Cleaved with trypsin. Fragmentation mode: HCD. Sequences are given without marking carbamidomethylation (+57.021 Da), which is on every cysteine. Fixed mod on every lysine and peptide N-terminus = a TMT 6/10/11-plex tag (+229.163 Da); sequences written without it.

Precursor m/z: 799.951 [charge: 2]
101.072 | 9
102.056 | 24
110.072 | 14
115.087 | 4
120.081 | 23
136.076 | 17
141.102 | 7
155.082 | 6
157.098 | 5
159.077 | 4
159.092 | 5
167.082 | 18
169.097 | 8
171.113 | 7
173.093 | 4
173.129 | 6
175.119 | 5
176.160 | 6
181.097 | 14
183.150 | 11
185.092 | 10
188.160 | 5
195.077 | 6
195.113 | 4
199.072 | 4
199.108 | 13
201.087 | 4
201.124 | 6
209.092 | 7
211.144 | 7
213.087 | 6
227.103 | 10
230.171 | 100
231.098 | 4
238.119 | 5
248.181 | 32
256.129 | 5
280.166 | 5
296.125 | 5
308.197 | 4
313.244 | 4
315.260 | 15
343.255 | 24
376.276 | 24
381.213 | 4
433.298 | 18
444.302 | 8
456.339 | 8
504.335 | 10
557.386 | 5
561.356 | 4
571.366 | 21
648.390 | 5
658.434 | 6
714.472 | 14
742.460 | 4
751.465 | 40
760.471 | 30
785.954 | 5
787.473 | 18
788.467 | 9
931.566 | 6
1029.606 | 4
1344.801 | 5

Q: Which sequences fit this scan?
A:
* LLDFS(+79.97)PIQK (prob. 0.99)

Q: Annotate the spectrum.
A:
230.17  tag ion
376.28  y1
343.26  b1
120.08  imm. F
571.37  b3
315.26  a1
714.47  y4
504.34  y2
101.07  imm. Q
456.34  b2

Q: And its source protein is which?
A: X-linked retinitis pigmentosa GTPase regulator (Rpgr, Q9R0X5), residues 514 to 522.

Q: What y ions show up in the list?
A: y1, y2 and y4.

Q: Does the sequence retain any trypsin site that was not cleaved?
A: No missed sites.

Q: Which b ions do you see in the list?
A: b1, b2 and b3.